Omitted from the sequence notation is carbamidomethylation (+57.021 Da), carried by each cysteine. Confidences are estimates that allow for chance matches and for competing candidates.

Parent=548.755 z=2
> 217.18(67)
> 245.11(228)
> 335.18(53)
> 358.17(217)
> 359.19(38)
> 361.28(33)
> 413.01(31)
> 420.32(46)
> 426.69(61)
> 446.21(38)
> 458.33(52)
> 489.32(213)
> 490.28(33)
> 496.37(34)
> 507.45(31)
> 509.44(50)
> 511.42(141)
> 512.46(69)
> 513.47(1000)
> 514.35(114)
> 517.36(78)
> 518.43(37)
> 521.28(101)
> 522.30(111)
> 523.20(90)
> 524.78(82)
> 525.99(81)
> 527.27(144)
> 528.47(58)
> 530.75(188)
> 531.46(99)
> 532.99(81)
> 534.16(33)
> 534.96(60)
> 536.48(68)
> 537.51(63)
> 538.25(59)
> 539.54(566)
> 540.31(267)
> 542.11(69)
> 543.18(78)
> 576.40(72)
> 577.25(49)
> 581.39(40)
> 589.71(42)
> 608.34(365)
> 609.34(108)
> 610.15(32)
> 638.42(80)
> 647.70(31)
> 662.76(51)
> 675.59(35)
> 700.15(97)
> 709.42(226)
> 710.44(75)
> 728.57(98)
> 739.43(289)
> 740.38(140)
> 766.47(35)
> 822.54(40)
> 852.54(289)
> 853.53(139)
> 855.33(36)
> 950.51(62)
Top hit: DELMSTCLK (near certain)
Modified residues: only the fixed ones
Chemical formula: C44H77N11O17S2
Calculated mass: 1095.4940 Da
Share of listed intensity explained: 40%
Neutral mass: 1095.495 Da
Order taken from the database: D1-E2, C7-L8
Annotation: 217.18: a2 | 245.11: b2 | 358.17: b3 | 359.19: b3 iso1 | 420.32: y3 | 489.32: b4 | 490.28: b4 iso1 | 521.28: y4 | 539.54: parent-H2O++ | 576.40: b5 | 608.34: y5 | 609.34: y5 iso1 | 739.43: y6 | 740.38: y6 iso1 | 852.54: y7 | 853.53: y7 iso1 | 950.51: b8

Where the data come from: Species of origin: Eubacterium limosum. The sample: strain: ATCC 8486; genome: CP019962.1; material: cells; treatment: gamma-butyrobetaine as growth substrate; dose: 50 mM; medium: defined anaerobic low salt medium. The digestion used trypsin. Acquisition was done on Orbitrap Fusion. Low-resolution MS/MS; allow 0.5 m/z on fragment masses.